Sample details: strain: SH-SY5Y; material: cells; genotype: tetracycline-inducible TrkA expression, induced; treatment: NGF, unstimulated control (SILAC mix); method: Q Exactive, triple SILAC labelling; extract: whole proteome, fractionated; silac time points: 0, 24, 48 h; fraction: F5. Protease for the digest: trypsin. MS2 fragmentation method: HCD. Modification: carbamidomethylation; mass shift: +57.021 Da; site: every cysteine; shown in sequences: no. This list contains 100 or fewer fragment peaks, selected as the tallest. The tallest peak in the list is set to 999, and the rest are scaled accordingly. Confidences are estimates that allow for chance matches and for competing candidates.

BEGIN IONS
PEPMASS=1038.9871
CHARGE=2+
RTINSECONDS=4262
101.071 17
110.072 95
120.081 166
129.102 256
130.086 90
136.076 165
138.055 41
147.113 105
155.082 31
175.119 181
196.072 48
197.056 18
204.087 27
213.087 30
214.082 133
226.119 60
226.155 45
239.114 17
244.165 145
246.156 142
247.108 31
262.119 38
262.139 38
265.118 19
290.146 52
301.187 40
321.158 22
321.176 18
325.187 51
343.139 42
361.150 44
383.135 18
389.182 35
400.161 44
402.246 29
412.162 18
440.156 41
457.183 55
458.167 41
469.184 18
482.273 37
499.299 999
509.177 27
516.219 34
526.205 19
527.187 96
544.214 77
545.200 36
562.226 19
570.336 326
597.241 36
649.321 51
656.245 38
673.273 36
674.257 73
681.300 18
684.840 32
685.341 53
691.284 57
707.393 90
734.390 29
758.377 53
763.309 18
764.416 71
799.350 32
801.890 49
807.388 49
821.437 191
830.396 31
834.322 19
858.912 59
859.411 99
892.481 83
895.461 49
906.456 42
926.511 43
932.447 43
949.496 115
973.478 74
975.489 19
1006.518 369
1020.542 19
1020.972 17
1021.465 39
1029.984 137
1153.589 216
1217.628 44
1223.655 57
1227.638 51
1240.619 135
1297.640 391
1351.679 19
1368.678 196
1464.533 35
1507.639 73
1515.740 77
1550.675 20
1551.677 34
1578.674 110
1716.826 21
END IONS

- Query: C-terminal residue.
  R, arginine.

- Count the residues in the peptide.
  The peptide is 23 residues long.

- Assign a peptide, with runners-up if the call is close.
  - [Acetyl]-GNFGGSFAGSFGGAGGHAPGVAR, 99%

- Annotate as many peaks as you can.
  immonium H at 110.072, immonium F at 120.081, internal PG at 155.082, y1 at 175.119, b2-H2O at 196.072, b2-NH3 at 197.056, b2 at 214.082, internal APG at 226.119, y2 at 246.156, internal NF at 262.119, internal APGV at 325.187, b3-H2O at 343.139, b3 at 361.150, b4-H2O at 400.161, y4 at 402.246, b5-H2O at 457.183, b5-NH3 at 458.167, y5-NH3 at 482.273, y5 at 499.299, b6-H2O at 544.214, b6-NH3 at 545.200, b6 at 562.226, y6 at 570.336, y15²⁺ at 649.321, y16²⁺ at 684.840, y16²⁺ M+1 at 685.341, b7-H2O at 691.284, y7 at 707.393, y17²⁺ at 758.377, b8-NH3 at 763.309, y8 at 764.416, y18²⁺ at 801.890, y9 at 821.437, y19²⁺ at 830.396, y20²⁺ at 858.912, y20²⁺ M+1 at 859.411, y10 at 892.481, y21²⁺ at 932.447, y11 at 949.496, y12 at 1006.518, prec-H2O²⁺ at 1029.984, y13 at 1153.589, y14 at 1240.619, y15 at 1297.640, y16 at 1368.678, b17 at 1507.639, y17 at 1515.740, a18 at 1550.675, a18 M+1 at 1551.677, b18 at 1578.674, y20 at 1716.826

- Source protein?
  Heterogeneous nuclear ribonucleoprotein M (HNRNPM, P52272), residues 628 to 650.

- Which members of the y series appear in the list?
  y1, y2, y4, y5, y6, y7, y8, y9, y10, y11, y12, y13, y14, y15, y16, y17, y18, y19, y20 and y21.

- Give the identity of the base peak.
  Peak at m/z 499.299, assigned y5: the last 5 residues (PGVAR), charge 1+.

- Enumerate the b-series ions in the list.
  b2, b3, b6, b17 and b18.